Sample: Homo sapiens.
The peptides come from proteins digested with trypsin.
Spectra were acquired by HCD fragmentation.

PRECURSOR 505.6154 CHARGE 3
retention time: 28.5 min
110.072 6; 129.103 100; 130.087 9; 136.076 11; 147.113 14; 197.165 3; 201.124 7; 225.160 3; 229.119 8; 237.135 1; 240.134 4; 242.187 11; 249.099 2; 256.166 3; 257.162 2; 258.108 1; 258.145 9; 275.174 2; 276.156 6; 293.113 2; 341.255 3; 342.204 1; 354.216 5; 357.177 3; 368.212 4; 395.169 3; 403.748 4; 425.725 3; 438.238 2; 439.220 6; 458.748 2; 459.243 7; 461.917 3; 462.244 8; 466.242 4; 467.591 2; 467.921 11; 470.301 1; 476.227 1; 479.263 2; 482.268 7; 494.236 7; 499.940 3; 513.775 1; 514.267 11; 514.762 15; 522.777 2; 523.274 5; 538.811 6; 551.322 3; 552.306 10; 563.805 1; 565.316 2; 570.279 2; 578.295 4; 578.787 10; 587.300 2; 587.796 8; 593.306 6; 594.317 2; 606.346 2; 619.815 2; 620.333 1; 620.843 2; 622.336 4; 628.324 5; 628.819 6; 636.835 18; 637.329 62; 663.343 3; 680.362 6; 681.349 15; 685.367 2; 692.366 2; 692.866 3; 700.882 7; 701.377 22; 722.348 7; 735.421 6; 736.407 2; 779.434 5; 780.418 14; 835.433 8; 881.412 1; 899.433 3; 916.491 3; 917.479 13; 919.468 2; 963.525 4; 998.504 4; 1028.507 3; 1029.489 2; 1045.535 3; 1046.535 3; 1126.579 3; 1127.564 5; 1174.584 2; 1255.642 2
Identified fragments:
129.10	y1-H2O
637.33	y10++
701.38	y11++
681.35	y5
514.76	y8-NH3++
780.42	y6
147.11	y1
917.48	y7
467.92	y11+++
136.08	Y immonium
242.19	b2
514.27	y8-H2O++
578.79	y9-H2O++
552.31	y4
130.09	y1-NH3
258.15	y2-H2O
587.80	y9++
229.12	internal VE
494.24	internal VEQH
201.12	internal VE-CO
482.27	b8++
459.24	y7++
439.22	y3
538.81	b9++
276.16	y2
735.42	b6
110.07	H immonium
628.82	y10-NH3++
523.27	y8++
628.32	y10-H2O++
368.21	b6++
963.53	b8
663.34	y5-H2O
692.87	y11-NH3++
225.16	b2-NH3
1046.54	y8 iso1
1045.54	y8
341.26	b3
395.17	internal EQH
1028.51	y8-NH3
499.94	prec-NH3+++
357.18	internal VEQ
692.37	y11-H2O++
479.26	internal HVEL
1174.58	y9
1255.64	y10-H2O
293.11	internal YQ[Deamidated]
470.30	b4
258.11	internal EQ
237.14	internal HV
342.20	internal VEL
Proposed sequence: LKVEQHVELYQ[Deamidated]K
Assignment confidence: 90%
PTMs: deamidation on Q11
Elemental formula: C69H111N17O21
Precursor error: +6.8 ppm
Bond coverage: 11 of 11
From protein: Transforming growth factor beta-1 proprotein (TGFB1, P01137)
Residues: 162-173
Order not fixed by the main ion series: none